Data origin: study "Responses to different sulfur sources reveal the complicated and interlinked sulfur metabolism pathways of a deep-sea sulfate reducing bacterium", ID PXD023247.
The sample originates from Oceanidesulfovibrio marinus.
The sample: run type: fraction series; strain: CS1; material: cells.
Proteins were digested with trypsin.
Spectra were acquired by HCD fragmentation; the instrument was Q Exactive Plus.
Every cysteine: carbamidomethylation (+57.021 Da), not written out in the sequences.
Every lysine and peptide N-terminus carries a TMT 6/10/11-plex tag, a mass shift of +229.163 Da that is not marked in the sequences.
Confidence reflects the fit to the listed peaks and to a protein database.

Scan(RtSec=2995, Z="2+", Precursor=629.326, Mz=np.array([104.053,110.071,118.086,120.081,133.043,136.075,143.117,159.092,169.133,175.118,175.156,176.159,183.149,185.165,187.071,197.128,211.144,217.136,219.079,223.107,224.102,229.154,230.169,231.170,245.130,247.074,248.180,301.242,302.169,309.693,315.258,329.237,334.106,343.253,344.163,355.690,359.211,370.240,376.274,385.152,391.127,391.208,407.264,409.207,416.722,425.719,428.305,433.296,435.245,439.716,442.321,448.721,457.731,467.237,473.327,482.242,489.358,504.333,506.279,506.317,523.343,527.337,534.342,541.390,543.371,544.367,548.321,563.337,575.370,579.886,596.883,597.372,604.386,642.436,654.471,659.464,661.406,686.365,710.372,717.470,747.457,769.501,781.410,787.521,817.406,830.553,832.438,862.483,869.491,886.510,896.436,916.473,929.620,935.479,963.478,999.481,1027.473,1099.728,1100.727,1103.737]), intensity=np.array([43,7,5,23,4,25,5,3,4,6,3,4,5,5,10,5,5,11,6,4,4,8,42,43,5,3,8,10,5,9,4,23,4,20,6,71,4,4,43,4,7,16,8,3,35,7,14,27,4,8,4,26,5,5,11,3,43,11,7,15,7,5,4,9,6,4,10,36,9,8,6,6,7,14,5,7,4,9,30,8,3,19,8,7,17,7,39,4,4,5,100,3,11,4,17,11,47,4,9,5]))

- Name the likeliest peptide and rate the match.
  LYGM[Oxidation]ADMLV
Confidence: 0.99

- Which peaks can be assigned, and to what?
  {"104.053": "Imm-M", "118.086": "y1", "136.075": "Imm-Y", "230.169": "whole tag", "231.170": "y2", "315.258": "a1", "334.106": "int(M[Oxidation]AD)", "343.253": "b1", "391.127": "int(GM[Oxidation]AD)", "506.317": "b2", "563.337": "b3", "710.372": "b4", "781.410": "b5", "832.438": "b6-CH4SO", "896.436": "b6", "963.478": "b7-CH4SO", "999.481": "a7", "1027.473": "b7"}
Probably co-isolated: VVILDIK, 2+, precursor 629.43. Ions: y1 376.274, b2 428.305, y2 489.358, b3 541.390, y3 604.386, b4 654.471, y4 717.470, b5 769.501, y5 830.553, y6 929.620